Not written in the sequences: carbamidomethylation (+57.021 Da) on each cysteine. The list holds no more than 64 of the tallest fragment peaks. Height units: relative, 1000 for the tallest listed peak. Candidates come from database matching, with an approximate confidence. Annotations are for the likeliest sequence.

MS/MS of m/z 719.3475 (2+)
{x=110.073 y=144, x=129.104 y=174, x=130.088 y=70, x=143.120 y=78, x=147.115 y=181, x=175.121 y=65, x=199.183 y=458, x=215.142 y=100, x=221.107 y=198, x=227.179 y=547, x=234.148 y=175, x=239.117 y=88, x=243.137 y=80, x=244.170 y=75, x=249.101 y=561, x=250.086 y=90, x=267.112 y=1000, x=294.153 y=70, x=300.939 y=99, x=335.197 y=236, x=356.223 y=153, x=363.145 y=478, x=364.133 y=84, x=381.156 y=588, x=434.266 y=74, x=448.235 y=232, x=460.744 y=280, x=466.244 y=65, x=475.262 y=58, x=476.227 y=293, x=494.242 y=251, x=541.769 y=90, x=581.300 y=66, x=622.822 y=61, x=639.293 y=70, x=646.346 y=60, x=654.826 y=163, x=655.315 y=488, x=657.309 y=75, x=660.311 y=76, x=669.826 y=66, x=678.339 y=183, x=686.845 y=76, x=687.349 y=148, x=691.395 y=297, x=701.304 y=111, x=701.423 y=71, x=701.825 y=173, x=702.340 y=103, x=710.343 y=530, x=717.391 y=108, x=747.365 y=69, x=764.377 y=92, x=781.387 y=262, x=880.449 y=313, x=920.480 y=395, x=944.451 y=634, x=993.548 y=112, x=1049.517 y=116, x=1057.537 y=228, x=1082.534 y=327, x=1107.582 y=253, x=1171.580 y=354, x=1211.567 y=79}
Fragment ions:
- y1 +K, 147.115
- y2 +S, 234.148
- y3 +T, 335.197
- y4 +V, 434.266
- y5 +M[Oxidation], 581.300
- y6 +E, 710.343
- y7 +A, 781.387
- y8 +Y, 944.451
- y9 +I, 1057.537
- y10 +N, 1171.580
- y11²⁺ +H, 654.826
- b2 +EH, 267.112
- b3 +N, 381.156
- b4 +I, 494.242
- b5 +Y, 657.309
- y1-H2O, 129.104
- y1-NH3, 130.088
- y6-CH4SO, 646.346
- y7-CH4SO, 717.391
- y8-CH4SO, 880.449
- y10-CH4SO, 1107.582
- y11-CH4SO²⁺, 622.822
- b2-H2O, 249.101
- b3-H2O, 363.145
- b3-NH3, 364.133
- b4-H2O, 476.227
- b5-H2O, 639.293
- a2, 239.117
- a4, 466.244
- prec-CH4SO²⁺, 687.349
- H immonium, 110.073
Top hit: EHNIYAEM[Oxidation]VTSK
Conf.: almost certain
Modifications: oxidation on M8; Theoretical neutral mass: 1436.6606 Da; Mass error: +13.8 ppm; Intensity explained: 59%; Backbone bonds with an ion: 11 of 11; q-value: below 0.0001; Protein match: Cof-type HAD-IIB family hydrolase (CKN69_07005, A0A2R8A337); Protein positions: 97-108; Species: Carnobacterium divergens

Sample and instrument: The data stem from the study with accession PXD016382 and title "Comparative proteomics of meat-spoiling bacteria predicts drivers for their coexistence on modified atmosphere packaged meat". Proteins were subjected to digestion with trypsin. Acquisition details: instrument Q Exactive HF-X, fragmentation HCD.